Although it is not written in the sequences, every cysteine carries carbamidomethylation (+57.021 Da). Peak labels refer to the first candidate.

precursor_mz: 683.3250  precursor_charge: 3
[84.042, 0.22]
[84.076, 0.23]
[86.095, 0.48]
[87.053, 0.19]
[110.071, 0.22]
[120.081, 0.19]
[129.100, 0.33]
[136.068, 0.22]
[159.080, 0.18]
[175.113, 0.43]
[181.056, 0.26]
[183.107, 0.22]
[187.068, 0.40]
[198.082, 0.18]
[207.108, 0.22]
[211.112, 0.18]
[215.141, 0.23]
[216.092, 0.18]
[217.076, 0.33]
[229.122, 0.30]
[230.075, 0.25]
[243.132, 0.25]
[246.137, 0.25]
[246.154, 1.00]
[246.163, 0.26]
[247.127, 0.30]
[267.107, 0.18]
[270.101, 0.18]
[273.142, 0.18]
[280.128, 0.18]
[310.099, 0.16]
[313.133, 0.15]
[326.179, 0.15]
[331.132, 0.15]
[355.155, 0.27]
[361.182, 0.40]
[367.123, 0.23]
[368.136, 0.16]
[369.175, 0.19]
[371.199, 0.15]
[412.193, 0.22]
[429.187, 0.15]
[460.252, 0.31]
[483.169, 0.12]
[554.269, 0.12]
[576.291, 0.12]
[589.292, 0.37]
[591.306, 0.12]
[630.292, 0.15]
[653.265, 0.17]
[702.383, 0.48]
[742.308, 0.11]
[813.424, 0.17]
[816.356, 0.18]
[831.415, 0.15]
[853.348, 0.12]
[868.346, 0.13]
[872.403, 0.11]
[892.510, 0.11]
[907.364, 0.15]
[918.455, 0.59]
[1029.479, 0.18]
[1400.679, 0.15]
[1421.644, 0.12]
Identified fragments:
84.042  imm. E-H2O
86.095  imm. L/I
87.053  imm. N
159.080  a2
175.113  y1
187.068  b2
215.141  LE-CO internal
229.122  y2-NH3
230.075  DN internal
243.132  LE internal
246.154  y2
270.101  b3-H2O
361.182  y3
460.252  y4
589.292  y5
630.292  b6
702.383  y6
742.308  b7-NH3
813.424  y7-H2O
816.356  b8
831.415  y7
872.403  y16-NH3++
918.455  y8
1029.479  y9-NH3
1400.679  y13-H2O
Interpretation: DATDNLEGVSQSELEVDAR
Conf.: 99%
Calculated monoisotopic mass: 2046.9342 Da; Cleavages seen: 11 of 18; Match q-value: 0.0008; Neutral mass: 2046.953 Da; Order not shown by the fragments: D1-A2, T3-L6, E7-G8, V9-Q11

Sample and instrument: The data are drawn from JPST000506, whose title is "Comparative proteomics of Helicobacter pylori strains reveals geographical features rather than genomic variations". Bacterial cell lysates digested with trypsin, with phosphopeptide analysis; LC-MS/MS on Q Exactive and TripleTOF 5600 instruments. Experimental condition: organism: Helicobacter pylori. The peptides come from proteins digested with trypsin.